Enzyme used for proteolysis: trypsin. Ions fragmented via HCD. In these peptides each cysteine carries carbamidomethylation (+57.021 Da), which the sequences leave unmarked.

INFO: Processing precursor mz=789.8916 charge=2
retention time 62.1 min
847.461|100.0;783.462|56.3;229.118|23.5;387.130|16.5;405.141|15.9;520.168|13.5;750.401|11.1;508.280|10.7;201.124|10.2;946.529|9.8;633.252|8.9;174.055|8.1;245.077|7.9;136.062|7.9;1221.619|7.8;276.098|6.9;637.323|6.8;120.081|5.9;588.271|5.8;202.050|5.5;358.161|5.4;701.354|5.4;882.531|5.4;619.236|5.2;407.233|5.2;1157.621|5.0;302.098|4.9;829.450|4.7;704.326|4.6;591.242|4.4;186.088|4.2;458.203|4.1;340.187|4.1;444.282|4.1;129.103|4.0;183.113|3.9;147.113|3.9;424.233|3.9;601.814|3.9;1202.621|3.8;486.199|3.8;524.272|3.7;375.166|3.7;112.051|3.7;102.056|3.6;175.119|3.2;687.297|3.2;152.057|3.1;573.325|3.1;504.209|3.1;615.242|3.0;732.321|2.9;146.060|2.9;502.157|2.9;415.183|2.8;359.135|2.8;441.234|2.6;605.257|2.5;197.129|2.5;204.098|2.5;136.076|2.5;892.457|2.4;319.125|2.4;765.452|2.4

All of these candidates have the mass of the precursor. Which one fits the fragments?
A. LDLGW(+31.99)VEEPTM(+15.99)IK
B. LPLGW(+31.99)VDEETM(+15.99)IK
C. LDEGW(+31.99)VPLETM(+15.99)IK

Choice C (LDEGW(+31.99)VPLETM(+15.99)IK).

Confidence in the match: 90%
Marked peaks: {"y7": 847.461, "y7-CH4SO": 783.462, "b2": 229.118, "int(EGW(+31.99)-H2O)": 387.130, "int(EGW(+31.99))": 405.141, "int(DEGW(+31.99))": 520.168, "y6": 750.401, "y4": 508.280, "a2": 201.124, "y8": 946.529, "b5": 633.252, "int(DE)": 245.077, "y10": 1221.619, "int(GW(+31.99))": 276.098, "y5": 637.323, "int(PLETM(+15.99))": 588.271, "b3": 358.161, "int(PLETM(+15.99)I)": 701.354, "y8-CH4SO": 882.531, "y3": 407.233, "y10-CH4SO": 1157.621, "int(DEG)": 302.098, "y7-H2O": 829.450, "a6": 704.326, "int(PLE)": 340.187, "y4-CH4SO": 444.282, "y1-H2O": 129.103, "y1": 147.113, "y7++": 424.233, "int(GW(+31.99)V)": 375.166, "E immonium": 102.056, "y5-CH4SO": 573.325, "int(EGW(+31.99)V)": 504.209, "b5-H2O": 615.242, "b6": 732.321, "b4": 415.183, "int(PLET)": 441.234, "a5": 605.257, "int(VP)": 197.129}